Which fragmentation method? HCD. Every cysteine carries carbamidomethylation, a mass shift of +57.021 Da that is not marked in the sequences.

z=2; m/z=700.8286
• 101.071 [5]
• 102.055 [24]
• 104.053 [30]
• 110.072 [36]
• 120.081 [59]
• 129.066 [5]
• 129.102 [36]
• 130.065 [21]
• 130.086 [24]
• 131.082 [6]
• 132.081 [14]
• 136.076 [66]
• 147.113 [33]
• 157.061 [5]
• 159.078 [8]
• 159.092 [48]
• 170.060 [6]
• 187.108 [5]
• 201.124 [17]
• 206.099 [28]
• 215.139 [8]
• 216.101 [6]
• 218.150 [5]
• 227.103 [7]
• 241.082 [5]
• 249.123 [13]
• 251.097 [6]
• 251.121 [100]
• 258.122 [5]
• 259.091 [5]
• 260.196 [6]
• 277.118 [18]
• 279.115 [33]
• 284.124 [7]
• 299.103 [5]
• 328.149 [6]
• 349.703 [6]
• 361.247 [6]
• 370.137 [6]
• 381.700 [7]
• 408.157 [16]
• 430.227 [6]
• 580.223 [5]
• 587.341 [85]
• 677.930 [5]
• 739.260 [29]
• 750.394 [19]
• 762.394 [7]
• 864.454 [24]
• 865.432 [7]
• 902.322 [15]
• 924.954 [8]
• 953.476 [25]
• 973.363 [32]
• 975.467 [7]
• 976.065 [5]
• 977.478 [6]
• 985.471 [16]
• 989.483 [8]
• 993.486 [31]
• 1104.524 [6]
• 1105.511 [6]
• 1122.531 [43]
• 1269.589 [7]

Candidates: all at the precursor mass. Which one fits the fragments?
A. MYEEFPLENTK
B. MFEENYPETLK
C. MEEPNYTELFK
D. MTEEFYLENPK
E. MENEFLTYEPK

B (MFEENYPETLK).

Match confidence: 90%
Assignments:
251.12  a2
587.34  y5
136.08  imm. Y
120.08  imm. F
1122.53  y9
129.10  y1-H2O
147.11  y1
279.12  b2
993.49  y8
104.05  imm. M
864.45  y7
102.06  imm. E
130.09  y1-NH3
750.39  y6
277.12  int. FE
408.16  b3
249.12  int. FE-CO
215.14  int. TL
1269.59  y10
227.10  int. PE
975.47  y8-H2O
361.25  y3
328.15  int. PET
260.20  y2
1104.52  y9-H2O
1105.51  y9-NH3
241.08  int. EE-H2O
259.09  int. EE